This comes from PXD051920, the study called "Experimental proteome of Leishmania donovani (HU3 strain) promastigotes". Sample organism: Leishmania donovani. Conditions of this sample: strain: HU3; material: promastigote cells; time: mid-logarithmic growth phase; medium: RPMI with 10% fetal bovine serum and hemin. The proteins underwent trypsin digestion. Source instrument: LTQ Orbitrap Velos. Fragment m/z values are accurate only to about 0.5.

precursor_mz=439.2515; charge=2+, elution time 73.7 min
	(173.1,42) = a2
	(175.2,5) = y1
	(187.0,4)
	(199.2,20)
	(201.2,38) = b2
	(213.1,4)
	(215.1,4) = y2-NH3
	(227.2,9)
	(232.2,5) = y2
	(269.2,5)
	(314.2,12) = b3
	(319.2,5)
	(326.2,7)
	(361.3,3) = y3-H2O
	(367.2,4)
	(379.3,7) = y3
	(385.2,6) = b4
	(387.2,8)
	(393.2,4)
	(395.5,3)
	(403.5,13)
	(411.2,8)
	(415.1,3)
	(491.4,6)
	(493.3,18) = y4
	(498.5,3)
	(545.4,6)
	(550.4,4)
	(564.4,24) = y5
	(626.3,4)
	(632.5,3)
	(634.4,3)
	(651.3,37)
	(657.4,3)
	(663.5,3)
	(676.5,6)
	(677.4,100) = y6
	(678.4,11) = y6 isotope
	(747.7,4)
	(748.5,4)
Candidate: TVIANFGR
Probability: 0.99
Modifications: none | Precursor mass error: +7.6 ppm | Bond coverage: 6 of 7 | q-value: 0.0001